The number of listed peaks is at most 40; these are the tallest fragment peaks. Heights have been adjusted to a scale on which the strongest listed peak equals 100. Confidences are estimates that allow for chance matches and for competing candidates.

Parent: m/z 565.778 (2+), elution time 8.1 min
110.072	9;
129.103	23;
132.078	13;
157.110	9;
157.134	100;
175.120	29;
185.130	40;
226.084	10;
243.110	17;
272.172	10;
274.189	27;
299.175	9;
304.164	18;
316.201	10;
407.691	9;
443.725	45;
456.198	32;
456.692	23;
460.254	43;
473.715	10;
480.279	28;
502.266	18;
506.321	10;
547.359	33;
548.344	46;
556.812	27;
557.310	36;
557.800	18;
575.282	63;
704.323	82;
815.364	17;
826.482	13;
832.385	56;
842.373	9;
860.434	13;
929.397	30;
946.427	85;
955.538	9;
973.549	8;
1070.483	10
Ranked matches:
1. ALNQEDGEVR	near certain, 99%
Mods: none | Calculated monoisotopic mass: 1129.5364 Da | Backbone bonds with an ion: 7 of 9 | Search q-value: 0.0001 | Protein: DNA-directed RNA polymerase (DEACI_0314, A0A8S0XUS4) | Neutral mass: 1129.541 Da | Order taken from the database: A1-L2, G7-E8
Fragment ions:
y1-18 157.110
a2 157.134
y1 175.120
b2 185.130
internal NQ 243.110
y2 274.189
b3 299.175
y7-18^2 407.691
y4 460.254
y8^2 473.715
y5 575.282
y6 704.323
y7-17 815.364
y7 832.385
y8-17 929.397
y8 946.427

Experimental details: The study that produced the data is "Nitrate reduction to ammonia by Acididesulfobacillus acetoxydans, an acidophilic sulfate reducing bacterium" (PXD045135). Sample species: Acididesulfobacillus acetoxydans. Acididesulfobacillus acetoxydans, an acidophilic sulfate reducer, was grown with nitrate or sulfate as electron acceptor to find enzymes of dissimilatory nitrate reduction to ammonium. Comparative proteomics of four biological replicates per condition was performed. Proteins were proteolysed with trypsin. The spectra come from Orbitrap Exploris 480, and fragmentation was by HCD.